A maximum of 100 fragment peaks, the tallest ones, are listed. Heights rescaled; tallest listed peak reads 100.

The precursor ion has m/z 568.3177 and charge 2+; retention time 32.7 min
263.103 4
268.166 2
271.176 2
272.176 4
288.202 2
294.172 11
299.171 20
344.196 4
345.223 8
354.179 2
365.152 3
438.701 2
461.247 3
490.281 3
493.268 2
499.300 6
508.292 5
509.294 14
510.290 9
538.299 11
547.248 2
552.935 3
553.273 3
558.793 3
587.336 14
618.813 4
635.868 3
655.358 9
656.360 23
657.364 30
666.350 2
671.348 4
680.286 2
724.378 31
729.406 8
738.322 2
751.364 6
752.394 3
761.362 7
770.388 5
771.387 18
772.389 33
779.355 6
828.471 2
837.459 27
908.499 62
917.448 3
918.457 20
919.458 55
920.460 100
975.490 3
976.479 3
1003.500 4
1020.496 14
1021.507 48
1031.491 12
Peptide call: NIAIWSYIR
ID confidence: 99%
Elemental formula: C54H82N14O13
Calculated monoisotopic mass: 1134.6186 Da
Organism: Myxococcus xanthus
Neutral mass: 1134.621 Da
Peak assignments: 908.499: y7, 724.378: y5, 837.459: y6, 299.171: b3, 538.299: y4, 288.202: y2, 354.179: y5-NH3++, 271.176: a3

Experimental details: Organism(s): Myxococcus xanthus DK 1622. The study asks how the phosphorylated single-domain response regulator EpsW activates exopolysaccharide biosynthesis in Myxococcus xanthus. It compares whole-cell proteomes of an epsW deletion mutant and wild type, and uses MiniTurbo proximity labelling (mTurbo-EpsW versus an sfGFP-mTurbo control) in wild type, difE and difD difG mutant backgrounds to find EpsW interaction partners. Sample details: strain: DK1622 background; material: cells. The digesting enzyme was trypsin. The spectra come from Orbitrap Exploris 480, and fragmentation was by HCD.